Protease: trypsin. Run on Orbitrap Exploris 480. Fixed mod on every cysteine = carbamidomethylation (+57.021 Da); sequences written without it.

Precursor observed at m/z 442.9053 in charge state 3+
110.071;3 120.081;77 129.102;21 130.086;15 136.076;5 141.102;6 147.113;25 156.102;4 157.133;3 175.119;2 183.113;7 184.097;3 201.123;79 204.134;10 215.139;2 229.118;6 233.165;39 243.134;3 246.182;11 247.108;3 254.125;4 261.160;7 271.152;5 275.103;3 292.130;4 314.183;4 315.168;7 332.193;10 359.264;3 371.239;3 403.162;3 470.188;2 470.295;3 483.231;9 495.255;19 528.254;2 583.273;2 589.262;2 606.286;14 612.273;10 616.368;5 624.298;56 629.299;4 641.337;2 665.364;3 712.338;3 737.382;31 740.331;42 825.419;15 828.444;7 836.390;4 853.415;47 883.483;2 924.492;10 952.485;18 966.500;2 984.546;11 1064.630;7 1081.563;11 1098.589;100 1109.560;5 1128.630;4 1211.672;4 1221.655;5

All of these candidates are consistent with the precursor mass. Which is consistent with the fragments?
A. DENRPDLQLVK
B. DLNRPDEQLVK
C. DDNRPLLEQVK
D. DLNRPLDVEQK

B
Matched b and y ions by option: 5 for A, 9 for B, 4 for C and 6 for D.

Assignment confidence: secure, 99%
Fragment matches:
1098.589: y9
201.123: a2
147.113: y1
129.102: y1-H2O
130.086: y1-NH3
246.182: y2
1081.563: y9-NH3
984.546: y8
483.231: NRPD internal
828.444: y7
315.168: a3
229.118: b2
616.368: y5
1211.672: y10
359.264: y3
470.295: y4-NH3
470.188: PDEQ internal
583.273: PDEQL internal